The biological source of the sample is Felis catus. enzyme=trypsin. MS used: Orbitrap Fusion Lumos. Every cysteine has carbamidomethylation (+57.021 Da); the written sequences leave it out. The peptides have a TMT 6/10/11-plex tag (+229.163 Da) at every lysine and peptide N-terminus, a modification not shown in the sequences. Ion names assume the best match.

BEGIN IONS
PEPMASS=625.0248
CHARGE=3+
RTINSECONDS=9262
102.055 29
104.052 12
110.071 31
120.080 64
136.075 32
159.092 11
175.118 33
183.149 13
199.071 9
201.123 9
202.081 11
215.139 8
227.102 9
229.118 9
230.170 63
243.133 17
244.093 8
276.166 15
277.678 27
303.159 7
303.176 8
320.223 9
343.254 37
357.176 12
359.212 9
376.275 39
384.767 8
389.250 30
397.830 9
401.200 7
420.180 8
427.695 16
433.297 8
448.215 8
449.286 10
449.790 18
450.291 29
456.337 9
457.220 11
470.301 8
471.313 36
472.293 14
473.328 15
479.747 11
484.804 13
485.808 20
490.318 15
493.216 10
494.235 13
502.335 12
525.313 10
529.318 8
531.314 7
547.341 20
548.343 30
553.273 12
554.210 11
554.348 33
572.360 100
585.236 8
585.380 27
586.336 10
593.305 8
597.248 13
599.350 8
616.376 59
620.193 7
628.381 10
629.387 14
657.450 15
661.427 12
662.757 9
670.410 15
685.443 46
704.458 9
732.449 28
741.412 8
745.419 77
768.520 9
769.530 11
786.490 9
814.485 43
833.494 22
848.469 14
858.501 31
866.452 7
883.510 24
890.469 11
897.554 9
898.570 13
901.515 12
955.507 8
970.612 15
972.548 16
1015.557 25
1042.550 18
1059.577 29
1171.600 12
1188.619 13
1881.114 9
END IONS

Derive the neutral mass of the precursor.
The neutral mass is 1872.053 Da, from (m/z − 1.00728) × 3.

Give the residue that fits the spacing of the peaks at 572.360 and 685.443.
Spacing 113.083 -> leucine or isoleucine (L/I), residue mass 113.084.

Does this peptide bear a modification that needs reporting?
Nope.

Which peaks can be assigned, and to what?
175.118 y1 +R
276.166 y2 +T
389.250 y3 +L
502.335 y4 +L
616.376 y5 +N
745.419 y6 +E
858.501 y7 +L
972.548 y8 +N
1059.577 y9 +S
1188.619 y10 +E
343.254 b1 +I
471.313 b2 +Q
572.360 b3 +T
685.443 b4 +L
814.485 b5 +E
901.515 b6 +S
1015.557 b7 +N
599.350 y5-NH3
1042.550 y9-NH3
1171.600 y10-NH3
554.348 b3-H2O
883.510 b6-H2O
657.450 a4
786.490 a5
357.176 internal NLE
102.055 immonium E
230.170 intact tag

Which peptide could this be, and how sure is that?
#1 IQTLESNLENLLTR (99%)

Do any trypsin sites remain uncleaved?
No, none.